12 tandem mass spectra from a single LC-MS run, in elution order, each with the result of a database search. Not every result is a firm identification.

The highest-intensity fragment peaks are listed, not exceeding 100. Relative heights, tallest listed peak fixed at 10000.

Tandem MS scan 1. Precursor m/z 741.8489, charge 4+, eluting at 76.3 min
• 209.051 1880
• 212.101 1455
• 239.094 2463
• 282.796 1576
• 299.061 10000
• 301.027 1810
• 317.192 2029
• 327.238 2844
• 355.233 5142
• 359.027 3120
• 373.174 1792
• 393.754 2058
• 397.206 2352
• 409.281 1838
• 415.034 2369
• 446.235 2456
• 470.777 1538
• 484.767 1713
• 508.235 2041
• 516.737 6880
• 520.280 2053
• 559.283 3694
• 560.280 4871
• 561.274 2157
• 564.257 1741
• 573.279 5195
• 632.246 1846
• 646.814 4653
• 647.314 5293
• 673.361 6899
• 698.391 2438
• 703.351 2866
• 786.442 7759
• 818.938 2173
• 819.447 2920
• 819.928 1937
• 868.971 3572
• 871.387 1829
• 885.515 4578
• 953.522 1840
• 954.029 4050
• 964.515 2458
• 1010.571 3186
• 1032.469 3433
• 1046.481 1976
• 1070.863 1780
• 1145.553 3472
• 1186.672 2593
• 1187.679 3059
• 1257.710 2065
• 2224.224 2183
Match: DNGHAHLVMGLFLAQSGQSEQSMQSYK selected as M+1 (good, 90%)
Theoretical neutral mass: 2962.3702 Da | Intensity explained: 28% | Order taken from the database: D1-H6, V8-G10, A14-E20, Q21-Q24, S25-K27
Fragment matches: {"397.206": "y3", "871.387": "y7", "632.246": "b6", "373.174": "b7^2", "1032.469": "b10", "516.737": "b10^2", "1145.553": "b11", "573.279": "b11^2", "646.814": "b12^2", "703.351": "b13^2", "508.235": "y4-NH3", "239.094": "b5-H2O^2", "647.314": "b12^2 isotope"}

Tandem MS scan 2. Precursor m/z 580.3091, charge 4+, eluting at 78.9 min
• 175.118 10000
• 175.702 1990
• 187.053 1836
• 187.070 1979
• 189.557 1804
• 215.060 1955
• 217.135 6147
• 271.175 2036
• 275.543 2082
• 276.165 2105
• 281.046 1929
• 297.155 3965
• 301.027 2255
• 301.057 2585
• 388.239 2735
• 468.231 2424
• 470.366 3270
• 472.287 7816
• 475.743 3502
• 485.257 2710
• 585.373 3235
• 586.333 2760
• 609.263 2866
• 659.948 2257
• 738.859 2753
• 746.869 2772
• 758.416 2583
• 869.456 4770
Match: MKPGAALVIWEHNPWNPVTR selected as M+2 (good, 90%)
Theoretical neutral mass: 2315.1997 Da | Intensity explained: 41% | Order taken from the database: M1-A5, A6-N13, P14-W15, P17-V18
Fragment matches: {"175.118": "y1", "276.165": "y2", "472.287": "y4", "586.333": "y5", "869.456": "y7", "485.257": "b5", "468.231": "b5-NH3", "297.155": "int PGAA"}

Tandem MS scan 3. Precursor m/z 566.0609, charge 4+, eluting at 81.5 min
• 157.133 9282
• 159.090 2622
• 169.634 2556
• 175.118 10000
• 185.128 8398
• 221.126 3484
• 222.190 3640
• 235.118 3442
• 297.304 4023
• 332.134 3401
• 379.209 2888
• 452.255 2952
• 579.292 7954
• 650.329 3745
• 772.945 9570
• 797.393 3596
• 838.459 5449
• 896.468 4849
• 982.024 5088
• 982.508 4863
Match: LAIATDMGELKRPFAGIMAVR selected as M+1 (good, 85%)
Theoretical neutral mass: 2259.2232 Da | Intensity explained: 47% | Order taken from the database: L1-A2, A4-D6, G8-V20
Fragment matches: {"175.118": "y1", "772.945": "y14^2", "838.459": "y15^2", "982.024": "y18^2", "185.128": "b2", "157.133": "a2"}

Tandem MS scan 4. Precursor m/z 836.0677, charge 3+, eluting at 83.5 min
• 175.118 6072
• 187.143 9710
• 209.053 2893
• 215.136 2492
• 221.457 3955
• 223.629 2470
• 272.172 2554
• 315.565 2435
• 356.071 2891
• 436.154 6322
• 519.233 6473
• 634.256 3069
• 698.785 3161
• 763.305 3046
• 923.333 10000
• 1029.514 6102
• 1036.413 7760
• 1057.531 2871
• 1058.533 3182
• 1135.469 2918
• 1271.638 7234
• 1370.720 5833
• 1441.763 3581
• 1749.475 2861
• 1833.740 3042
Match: TIDTVRVDEIEVVIC[Carbamidomethyl]EDC[Carbamidomethyl]SPR selected as M+1 (firm, 99%)
Theoretical neutral mass: 2504.1887 Da | Intensity explained: 65% | Order taken from the database: T1-I2, D3-E9, I10-E11, C18-S19
Fragment matches: {"175.118": "y1", "272.172": "y2", "519.233": "y4", "634.256": "y5", "763.305": "y6", "923.333": "y7", "1036.413": "y8", "1135.469": "y9", "215.136": "b2", "1029.514": "b9", "1271.638": "b11", "1370.720": "b12", "187.143": "a2"}

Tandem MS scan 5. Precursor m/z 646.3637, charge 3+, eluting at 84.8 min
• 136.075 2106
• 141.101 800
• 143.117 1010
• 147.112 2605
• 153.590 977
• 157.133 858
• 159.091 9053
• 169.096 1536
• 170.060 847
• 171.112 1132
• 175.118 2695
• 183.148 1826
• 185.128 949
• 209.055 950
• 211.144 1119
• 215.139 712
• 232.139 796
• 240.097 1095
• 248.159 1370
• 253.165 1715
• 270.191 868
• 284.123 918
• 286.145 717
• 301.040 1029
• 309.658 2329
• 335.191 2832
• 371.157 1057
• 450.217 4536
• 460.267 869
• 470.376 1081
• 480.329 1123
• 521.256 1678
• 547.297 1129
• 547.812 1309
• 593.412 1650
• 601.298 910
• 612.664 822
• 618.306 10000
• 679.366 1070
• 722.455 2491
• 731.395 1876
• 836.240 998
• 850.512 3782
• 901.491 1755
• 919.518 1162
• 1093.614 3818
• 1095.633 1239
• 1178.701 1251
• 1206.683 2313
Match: IRPILEQWGLLPAN[Deamidated]STK (firm, 98%)
Theoretical neutral mass: 1936.0782 Da | Intensity explained: 76% | Order taken from the database: I1-R2, P3-I4
Fragment matches: {"147.112": "y1", "248.159": "y2", "335.191": "y3", "450.217": "y4", "521.256": "y5", "618.306": "y6", "309.658": "y6^2", "731.395": "y7", "901.491": "y9", "270.191": "b2", "480.329": "b4", "593.412": "b5", "722.455": "b6", "850.512": "b7", "1093.614": "b9", "1206.683": "b10", "253.165": "b2-NH3", "175.118": "b3-H2O^2", "1178.701": "a10", "141.101": "int PA-CO", "143.117": "int GL-CO", "169.096": "int PA", "171.112": "int GL", "183.148": "int PI-CO", "211.144": "int PI", "284.123": "int PAN[Deamidated]", "371.157": "int PAN[Deamidated]S", "159.091": "imm. W"}

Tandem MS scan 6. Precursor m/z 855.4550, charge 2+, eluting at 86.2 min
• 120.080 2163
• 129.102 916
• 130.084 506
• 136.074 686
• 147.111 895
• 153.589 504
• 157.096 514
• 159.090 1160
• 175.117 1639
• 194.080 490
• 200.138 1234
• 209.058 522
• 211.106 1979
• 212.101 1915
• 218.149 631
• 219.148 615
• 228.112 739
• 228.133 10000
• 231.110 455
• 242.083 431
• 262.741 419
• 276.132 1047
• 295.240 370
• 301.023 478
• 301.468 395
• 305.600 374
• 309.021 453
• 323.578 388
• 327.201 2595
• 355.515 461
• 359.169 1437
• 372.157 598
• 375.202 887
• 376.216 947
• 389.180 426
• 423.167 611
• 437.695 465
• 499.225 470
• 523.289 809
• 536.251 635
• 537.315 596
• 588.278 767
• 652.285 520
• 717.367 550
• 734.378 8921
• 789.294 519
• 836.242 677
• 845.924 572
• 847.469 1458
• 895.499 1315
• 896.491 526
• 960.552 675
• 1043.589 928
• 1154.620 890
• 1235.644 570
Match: VQVFQM[Oxidation]LLPNFSAAK selected as M+1 (firm, 99%)
Theoretical neutral mass: 1707.9018 Da | Intensity explained: 70% | Order taken from the database: V1-Q2, Q5-M6, P9-N10, S12-A13
Fragment matches: {"147.111": "y1", "218.149": "y2", "376.216": "y4", "523.289": "y5", "734.378": "y7", "847.469": "y8", "960.552": "y9", "1235.644": "y11", "228.133": "b2", "327.201": "b3", "129.102": "y1-H2O", "130.084": "y1-NH3", "717.367": "y7-NH3", "1043.589": "y10-CH4SO", "211.106": "b2-NH3", "200.138": "a2", "212.101": "int PN", "276.132": "int FQ", "359.169": "int PNF", "375.202": "int QVF", "389.180": "int QM[Oxidation]L", "423.167": "int FQM[Oxidation]", "536.251": "int FQM[Oxidation]L", "588.278": "int PNFSAA", "120.080": "imm. F"}

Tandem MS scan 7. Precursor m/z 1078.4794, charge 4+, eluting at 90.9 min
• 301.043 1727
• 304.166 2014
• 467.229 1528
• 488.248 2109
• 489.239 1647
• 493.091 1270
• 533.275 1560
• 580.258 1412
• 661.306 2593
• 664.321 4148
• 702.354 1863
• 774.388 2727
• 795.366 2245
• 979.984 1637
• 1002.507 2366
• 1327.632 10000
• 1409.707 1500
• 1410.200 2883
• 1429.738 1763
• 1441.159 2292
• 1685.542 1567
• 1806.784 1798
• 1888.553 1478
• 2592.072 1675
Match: LDPYIN[Deamidated]VDPGTMNPYQHGEVYVTDDGAETDLDLGHYER selected as M+1 (speculative, 25%); else LDPYINVDPGTMN[Deamidated]PYQHGEVYVTDDGAETDLDLGHYER selected as M+1 (speculative, 25%); else LDPYINVDPGTMNPYQ[Deamidated]HGEVYVTDDGAETDLDLGHYER selected as M+1 (speculative, 5%)
Fragment matches (first sequence): {"304.166": "y2", "467.229": "y3", "661.306": "y5", "774.388": "y6", "1002.507": "y8", "1806.784": "y16", "489.239": "b4"}

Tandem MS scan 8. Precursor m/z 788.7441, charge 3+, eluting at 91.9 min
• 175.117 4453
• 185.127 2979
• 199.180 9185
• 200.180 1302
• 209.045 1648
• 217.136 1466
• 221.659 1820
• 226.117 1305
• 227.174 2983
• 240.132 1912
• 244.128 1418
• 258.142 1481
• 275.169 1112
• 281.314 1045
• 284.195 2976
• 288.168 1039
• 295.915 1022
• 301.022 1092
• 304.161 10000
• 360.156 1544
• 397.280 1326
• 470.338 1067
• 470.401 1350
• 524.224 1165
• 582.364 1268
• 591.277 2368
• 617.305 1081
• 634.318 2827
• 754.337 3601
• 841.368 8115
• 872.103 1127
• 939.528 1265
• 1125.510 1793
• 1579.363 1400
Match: LIGLLDKGEWLGNLSYTADER selected as M+1 (good, 90%)
Theoretical neutral mass: 2362.2169 Da | Intensity explained: 61% | Order taken from the database: L5-L11, G12-L14, T17-D19
Fragment matches: {"175.117": "y1", "304.161": "y2", "591.277": "y5", "754.337": "y6", "841.368": "y7", "1125.510": "y10", "227.174": "b2", "284.195": "b3", "397.280": "b4", "199.180": "a2", "244.128": "int DK", "200.180": "a2 isotope"}

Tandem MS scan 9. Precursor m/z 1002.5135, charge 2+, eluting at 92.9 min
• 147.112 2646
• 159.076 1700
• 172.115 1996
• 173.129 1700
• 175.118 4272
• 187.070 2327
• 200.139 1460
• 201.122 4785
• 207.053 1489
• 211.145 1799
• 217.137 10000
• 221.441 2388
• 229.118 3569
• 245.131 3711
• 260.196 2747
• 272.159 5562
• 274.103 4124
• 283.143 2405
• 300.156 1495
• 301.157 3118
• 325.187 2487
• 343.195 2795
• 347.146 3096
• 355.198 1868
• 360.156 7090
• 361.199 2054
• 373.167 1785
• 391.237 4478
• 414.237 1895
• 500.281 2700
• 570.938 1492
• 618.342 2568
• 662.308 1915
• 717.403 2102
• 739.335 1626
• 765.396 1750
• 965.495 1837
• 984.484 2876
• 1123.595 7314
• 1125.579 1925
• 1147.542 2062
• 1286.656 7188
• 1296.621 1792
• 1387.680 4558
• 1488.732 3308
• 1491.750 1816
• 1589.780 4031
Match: SLAAATTTYGTTFVSAVWR selected as M+1 (firm, 99%)
Theoretical neutral mass: 2002.0160 Da | Intensity explained: 39% | Order taken from the database: S1-L2, G10-F13, S15-V17
Fragment matches: {"175.118": "y1", "361.199": "y2", "618.342": "y5", "717.403": "y6", "1123.595": "y10", "1286.656": "y11", "1387.680": "y12", "1488.732": "y13", "1589.780": "y14", "201.122": "b2", "272.159": "b3", "343.195": "b4", "414.237": "b5", "325.187": "b4-H2O", "173.129": "a2"}

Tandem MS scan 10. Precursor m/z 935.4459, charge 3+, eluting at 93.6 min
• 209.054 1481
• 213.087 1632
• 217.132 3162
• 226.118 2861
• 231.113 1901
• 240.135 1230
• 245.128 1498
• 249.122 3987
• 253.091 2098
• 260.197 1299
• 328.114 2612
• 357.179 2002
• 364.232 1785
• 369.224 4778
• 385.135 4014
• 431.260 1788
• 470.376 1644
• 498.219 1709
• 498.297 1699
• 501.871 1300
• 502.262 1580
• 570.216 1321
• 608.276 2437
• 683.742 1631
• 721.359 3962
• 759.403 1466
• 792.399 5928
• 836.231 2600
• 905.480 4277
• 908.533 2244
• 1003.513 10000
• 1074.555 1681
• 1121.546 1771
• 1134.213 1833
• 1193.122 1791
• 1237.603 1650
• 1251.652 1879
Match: DHVAANLAIGPDDFEYAPFAQEGGLGK selected as M+2 (good, 90%)
Theoretical neutral mass: 2801.3297 Da | Intensity explained: 47% | Order taken from the database: D1-H2, V3-N6, G10-E15, P18-F19, A20-E22, G23-K27
Fragment matches: {"431.260": "y5", "759.403": "y8", "1003.513": "y10", "502.262": "y10^2", "1074.555": "y11", "1237.603": "y12", "253.091": "b2", "608.276": "b6", "721.359": "b7", "792.399": "b8", "905.480": "b9", "328.114": "int PDD", "385.135": "int GPDD"}

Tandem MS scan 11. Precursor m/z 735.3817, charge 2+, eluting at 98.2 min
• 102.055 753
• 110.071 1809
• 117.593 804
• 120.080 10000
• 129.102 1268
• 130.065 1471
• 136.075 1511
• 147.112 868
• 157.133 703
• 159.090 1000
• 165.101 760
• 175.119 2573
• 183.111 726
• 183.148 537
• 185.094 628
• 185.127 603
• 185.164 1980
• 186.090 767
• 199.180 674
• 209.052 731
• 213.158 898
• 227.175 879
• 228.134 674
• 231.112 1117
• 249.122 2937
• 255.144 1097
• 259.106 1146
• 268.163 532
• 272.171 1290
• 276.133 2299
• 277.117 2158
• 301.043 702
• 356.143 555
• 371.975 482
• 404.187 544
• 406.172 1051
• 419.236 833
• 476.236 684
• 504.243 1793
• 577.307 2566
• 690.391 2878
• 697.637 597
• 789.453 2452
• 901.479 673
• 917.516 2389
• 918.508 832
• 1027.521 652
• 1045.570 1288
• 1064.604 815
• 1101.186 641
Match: EFFQQVLSAFPR selected as M+1 (firm, 99%)
Theoretical neutral mass: 1467.7510 Da | Intensity explained: 61% | Order taken from the database: E1-F2, S8-A9
Fragment matches: {"175.119": "y1", "272.171": "y2", "419.236": "y3", "577.307": "y5", "690.391": "y6", "789.453": "y7", "917.516": "y8", "1045.570": "y9", "277.117": "b2", "255.144": "y2-NH3", "259.106": "b2-H2O", "406.172": "b3-H2O", "102.055": "a1", "249.122": "a2", "185.164": "int VL-CO", "213.158": "int VL", "228.134": "int QV", "276.133": "int FQ", "120.080": "imm. F"}

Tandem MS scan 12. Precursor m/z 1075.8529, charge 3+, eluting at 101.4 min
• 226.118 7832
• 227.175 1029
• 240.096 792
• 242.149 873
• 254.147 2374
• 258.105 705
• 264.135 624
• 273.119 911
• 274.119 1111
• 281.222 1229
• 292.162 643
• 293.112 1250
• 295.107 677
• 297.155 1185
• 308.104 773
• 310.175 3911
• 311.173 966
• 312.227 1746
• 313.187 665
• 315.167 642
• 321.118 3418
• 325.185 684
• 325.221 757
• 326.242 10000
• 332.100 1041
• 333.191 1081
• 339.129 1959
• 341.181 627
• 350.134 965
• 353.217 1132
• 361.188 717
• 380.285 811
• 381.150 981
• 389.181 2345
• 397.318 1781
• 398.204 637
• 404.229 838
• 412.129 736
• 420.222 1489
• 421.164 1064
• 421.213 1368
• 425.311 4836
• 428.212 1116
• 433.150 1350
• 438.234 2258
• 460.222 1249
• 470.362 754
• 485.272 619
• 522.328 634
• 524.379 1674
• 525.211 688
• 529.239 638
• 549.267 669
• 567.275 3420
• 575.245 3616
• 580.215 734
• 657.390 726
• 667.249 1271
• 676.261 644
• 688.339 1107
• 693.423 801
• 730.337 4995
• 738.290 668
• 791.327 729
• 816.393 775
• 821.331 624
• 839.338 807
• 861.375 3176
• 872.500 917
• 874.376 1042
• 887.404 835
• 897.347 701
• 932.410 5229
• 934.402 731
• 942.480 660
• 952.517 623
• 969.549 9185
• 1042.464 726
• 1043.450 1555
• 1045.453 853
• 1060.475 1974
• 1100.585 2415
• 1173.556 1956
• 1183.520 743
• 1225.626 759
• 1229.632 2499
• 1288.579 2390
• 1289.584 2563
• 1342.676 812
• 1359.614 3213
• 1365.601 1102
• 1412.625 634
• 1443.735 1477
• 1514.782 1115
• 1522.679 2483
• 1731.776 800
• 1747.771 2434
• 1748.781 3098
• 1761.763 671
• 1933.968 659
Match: VLLVVNTASFC[Carbamidomethyl]GNTPQYADLQAMYEQYK selected as M+2 (good, 95%)
Theoretical neutral mass: 3222.5366 Da | Intensity explained: 51% | Order taken from the database: V1-L3, N6-T14, P15-Q16, Y27-K28
Fragment matches: {"310.175": "y2", "438.234": "y3", "567.275": "y4", "730.337": "y5", "861.375": "y6", "932.410": "y7", "1060.475": "y8", "1173.556": "y9", "1288.579": "y10", "1359.614": "y11", "1522.679": "y12", "1747.771": "y14", "326.242": "b3", "425.311": "b4", "524.379": "b5", "292.162": "y2-H2O", "420.222": "y3-H2O", "549.267": "y4-H2O", "1042.464": "y8-H2O", "1043.450": "y8-NH3", "397.318": "a4", "273.119": "int GNT", "297.155": "int VNT-H2O", "312.227": "int LVV", "313.187": "int VVN", "315.167": "int VNT", "332.100": "int C[Carbamidomethyl]GN", "350.134": "int YAD", "389.181": "int PQY", "428.212": "int ADLQ", "433.150": "int C[Carbamidomethyl]GNT", "575.245": "int PQYAD", "1289.584": "y10 isotope", "1748.781": "y14 isotope"}

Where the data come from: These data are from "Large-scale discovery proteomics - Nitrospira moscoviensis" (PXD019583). The sample originates from Nitrospira moscoviensis. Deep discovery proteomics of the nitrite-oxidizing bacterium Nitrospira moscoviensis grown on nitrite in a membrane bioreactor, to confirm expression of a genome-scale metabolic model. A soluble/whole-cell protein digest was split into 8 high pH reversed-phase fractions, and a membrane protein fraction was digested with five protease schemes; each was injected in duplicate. Recorded for this sample: run type: fraction series; strain: M-1; genome: NZ_CP011801.1; material: cells; medium: NOB mineral salts medium with nitrite; setting: membrane bioreactor, steady state; extract: soluble protein fraction, high pH reversed-phase fractionated; fraction: high pH fraction 8. The proteins underwent trypsin digestion. Run on Q Exactive.